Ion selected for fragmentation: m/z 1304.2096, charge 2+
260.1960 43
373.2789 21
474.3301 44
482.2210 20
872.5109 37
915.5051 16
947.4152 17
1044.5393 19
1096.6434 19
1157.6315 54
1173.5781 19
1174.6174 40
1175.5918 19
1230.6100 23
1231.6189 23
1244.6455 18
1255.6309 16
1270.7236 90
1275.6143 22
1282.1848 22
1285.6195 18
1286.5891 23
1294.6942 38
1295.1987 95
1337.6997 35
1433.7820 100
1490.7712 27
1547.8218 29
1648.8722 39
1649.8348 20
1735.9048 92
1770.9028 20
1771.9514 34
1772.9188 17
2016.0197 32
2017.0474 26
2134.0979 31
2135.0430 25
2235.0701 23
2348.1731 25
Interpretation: ATVTAMIARELLYGGTSPTAETILK (fairly high)
Modified residues: none
Theoretical neutral mass: 2606.3989 Da
Precursor error: +2.2 ppm
Share of listed intensity explained: 61%
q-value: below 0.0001
Source protein: Double-stranded RNA-binding protein Staufen homolog 1 (Stau1, Q9Z108)
Protein positions: 359-383
Residues the ladder does not order: A1-R9, P18-E21, L24-K25
Peaks accounted for: {"260.1960": "y2", "373.2789": "y3", "474.3301": "y4", "872.5109": "y8", "1174.6174": "y12", "1337.6997": "y13", "915.5051": "b9", "1044.5393": "b10", "1157.6315": "b11", "1270.7236": "b12", "1433.7820": "b13", "1547.8218": "b15", "1648.8722": "b16", "1735.9048": "b17", "2134.0979": "b21", "2348.1731": "b23", "1295.1987": "p-18^2"}

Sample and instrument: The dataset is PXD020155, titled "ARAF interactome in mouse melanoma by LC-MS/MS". The origin of the sample is Mus musculus. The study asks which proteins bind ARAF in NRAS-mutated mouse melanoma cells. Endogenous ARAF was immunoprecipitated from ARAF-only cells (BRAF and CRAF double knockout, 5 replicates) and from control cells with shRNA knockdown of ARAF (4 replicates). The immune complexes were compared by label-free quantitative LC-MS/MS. Digestion of the proteins employed trypsin. Precursors were fragmented using HCD; instrument: Q Exactive HF-X.